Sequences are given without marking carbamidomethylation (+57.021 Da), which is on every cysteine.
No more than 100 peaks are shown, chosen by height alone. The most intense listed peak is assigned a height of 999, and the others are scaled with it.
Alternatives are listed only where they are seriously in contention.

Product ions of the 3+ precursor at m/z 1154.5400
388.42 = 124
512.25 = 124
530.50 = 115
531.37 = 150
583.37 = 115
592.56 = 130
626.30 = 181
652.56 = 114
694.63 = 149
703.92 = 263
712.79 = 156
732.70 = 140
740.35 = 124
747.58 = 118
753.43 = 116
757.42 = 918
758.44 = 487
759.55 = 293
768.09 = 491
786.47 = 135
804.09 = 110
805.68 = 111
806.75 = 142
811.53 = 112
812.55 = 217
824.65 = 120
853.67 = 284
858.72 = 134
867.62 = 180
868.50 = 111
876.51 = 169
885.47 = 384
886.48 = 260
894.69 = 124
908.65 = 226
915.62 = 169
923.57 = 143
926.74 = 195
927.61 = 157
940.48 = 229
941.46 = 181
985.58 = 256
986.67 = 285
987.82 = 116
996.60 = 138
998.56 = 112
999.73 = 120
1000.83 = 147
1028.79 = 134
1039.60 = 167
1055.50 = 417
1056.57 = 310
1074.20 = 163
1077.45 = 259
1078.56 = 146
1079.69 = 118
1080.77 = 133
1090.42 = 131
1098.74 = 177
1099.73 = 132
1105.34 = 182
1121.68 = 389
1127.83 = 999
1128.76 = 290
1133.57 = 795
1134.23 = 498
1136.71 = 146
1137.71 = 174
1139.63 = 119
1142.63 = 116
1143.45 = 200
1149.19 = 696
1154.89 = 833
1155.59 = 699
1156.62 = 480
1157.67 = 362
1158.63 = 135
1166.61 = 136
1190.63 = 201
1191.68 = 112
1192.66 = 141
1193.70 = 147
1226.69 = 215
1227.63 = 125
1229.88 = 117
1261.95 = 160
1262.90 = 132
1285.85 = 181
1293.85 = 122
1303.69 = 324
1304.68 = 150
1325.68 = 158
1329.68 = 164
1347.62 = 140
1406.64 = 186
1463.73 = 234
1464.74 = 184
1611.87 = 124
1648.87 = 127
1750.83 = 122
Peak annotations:
b5: 512.25
y4: 531.37
b6: 626.30
y11^2: 652.56
b12^2: 703.92
y6-NH3: 740.35
y6: 757.42
y6+i: 758.44
b13^2: 768.09
b14^2: 824.65
y7: 885.47
y7+i: 886.48
b16^2: 926.74
b8: 940.48
y8: 998.56
y17^2: 1028.79
y9: 1055.50
y9+i: 1056.57
b9: 1077.45
b9+i: 1078.56
y19^2: 1136.71
y10-NH3: 1139.63
y10: 1156.62
y10+i: 1157.67
b10: 1190.63
b10+i: 1191.68
y21^2: 1261.95
y11: 1303.69
y11+i: 1304.68
y22^2: 1325.68
b12: 1406.64
y12: 1463.73
y12+i: 1464.74
Shortlist:
1) EGSTHNWQHITDQIGM[+15.9949]FCFTGLKPEQVER (high, 99%)
Modified residues: oxidation on M16 | Molecular formula: C150H225N43O48S2 | Theoretical neutral mass: 3460.5929 Da | Intensity explained: 37% | Observed mass: 3460.598 Da

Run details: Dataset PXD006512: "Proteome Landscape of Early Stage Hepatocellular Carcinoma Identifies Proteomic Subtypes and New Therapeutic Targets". This one is from Homo sapiens. Enzyme used for proteolysis: trypsin. The instrument was Orbitrap Fusion, and the fragmentation method was HCD. Fragment m/z values are accurate only to about 0.5.